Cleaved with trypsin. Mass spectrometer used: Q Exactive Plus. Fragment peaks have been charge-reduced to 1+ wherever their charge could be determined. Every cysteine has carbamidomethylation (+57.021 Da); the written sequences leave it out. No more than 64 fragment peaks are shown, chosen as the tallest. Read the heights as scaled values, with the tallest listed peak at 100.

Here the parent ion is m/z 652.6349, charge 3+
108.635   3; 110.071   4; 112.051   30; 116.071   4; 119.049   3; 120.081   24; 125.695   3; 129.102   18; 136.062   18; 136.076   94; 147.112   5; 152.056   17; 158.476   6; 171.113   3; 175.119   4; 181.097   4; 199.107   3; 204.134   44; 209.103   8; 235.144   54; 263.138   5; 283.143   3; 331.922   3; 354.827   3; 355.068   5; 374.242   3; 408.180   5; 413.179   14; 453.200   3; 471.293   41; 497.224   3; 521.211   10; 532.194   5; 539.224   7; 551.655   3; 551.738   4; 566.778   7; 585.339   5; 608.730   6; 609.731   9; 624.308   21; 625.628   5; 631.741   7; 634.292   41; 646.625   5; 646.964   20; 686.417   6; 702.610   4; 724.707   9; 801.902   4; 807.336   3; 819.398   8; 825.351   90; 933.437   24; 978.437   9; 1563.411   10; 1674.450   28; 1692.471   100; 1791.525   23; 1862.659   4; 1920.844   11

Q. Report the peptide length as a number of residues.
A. Residues: 17.

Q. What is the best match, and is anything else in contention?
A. FYRENDPTNSM[+15.9949]NPGIGK, 0.99

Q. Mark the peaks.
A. 147.112 (y1), 204.134 (y2), 374.242 (y4), 471.293 (y5), 585.339 (y6), 819.398 (y8), 933.437 (y9), 497.224 (y14+++), 825.351 (b6), 413.179 (b6++), 129.102 (y1-H2O), 807.336 (b6-H2O), 453.200 (b7-NH3++), 283.143 (a2), 646.625 (parent-H2O+++), 646.964 (parent-NH3+++), 171.113 (internal-GI), 181.097 (internal-PT-H2O), 199.107 (internal-PT), 120.081 (imm. F), 136.076 (imm. Y)